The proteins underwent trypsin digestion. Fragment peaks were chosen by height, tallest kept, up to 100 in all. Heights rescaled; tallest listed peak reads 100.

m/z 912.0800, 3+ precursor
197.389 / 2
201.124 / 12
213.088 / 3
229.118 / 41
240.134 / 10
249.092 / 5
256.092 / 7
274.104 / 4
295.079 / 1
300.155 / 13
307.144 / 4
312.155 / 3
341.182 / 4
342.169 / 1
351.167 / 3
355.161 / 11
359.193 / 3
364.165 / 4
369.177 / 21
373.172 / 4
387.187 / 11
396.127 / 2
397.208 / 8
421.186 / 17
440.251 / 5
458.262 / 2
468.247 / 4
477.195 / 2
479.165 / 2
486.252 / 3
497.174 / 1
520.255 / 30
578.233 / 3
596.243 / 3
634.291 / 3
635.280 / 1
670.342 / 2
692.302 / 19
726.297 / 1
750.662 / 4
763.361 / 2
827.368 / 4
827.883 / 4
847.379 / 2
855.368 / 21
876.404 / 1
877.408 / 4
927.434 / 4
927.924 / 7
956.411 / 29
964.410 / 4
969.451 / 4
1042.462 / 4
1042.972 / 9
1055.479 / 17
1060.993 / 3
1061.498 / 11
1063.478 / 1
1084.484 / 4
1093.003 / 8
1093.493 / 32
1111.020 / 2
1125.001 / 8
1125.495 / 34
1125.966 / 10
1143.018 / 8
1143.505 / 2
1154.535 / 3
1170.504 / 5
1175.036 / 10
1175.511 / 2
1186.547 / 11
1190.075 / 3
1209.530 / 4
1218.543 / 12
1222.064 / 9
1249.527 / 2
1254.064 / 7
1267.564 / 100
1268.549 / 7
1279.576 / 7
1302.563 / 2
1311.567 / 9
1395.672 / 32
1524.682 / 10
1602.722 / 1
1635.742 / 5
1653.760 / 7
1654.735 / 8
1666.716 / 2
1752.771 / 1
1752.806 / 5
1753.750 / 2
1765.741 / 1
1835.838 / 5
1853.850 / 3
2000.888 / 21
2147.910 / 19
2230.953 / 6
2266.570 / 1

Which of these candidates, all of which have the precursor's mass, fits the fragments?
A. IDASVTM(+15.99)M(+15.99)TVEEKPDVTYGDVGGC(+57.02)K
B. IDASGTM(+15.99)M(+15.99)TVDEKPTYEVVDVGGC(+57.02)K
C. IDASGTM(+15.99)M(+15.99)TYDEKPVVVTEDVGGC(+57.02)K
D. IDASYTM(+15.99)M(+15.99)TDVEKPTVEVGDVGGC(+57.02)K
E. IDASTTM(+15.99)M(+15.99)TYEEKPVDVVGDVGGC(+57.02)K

A. Matched b and y ions per candidate: 26 for A, 10 for B, 9 for C, 11 for D and 9 for E.

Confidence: very high, 99%
Matched peaks: [(201.124, "a2"), (213.088, "int(PD)"), (229.118, "b2"), (249.092, "int(TM(+15.99))"), (256.092, "int(DAS-H2O)"), (274.104, "int(DAS)"), (295.079, "int(M(+15.99)M(+15.99))"), (300.155, "b3"), (307.144, "y2"), (312.155, "int(PDV)"), (341.182, "int(KPD)"), (359.193, "a4"), (364.165, "y3"), (369.177, "b4-H2O"), (373.172, "int(DASV)"), (387.187, "b4"), (396.127, "int(TM(+15.99)M(+15.99))"), (421.186, "y4"), (440.251, "int(KPDV)"), (458.262, "a5"), (468.247, "b5-H2O"), (486.252, "b5"), (497.174, "int(TM(+15.99)M(+15.99)T)"), (520.255, "y5"), (634.291, "y12^2"), (635.280, "y6"), (670.342, "b7-CH4SO"), (692.302, "y7"), (827.368, "y15^2"), (855.368, "y8"), (927.434, "y17^2"), (956.411, "y9"), (964.410, "b9-H2O"), (1055.479, "y10"), (1063.478, "b10-H2O"), (1125.001, "y20^2"), (1170.504, "y11"), (1209.530, "y22-NH3^2"), (1267.564, "y12"), (1302.563, "y24-NH3^2"), (1395.672, "y13"), (1524.682, "y14"), (1635.742, "y15-H2O"), (1653.760, "y15"), (1752.806, "y16"), (1835.838, "y17-H2O"), (1853.850, "y17"), (2000.888, "y18"), (2147.910, "y19"), (2230.953, "y20-H2O")]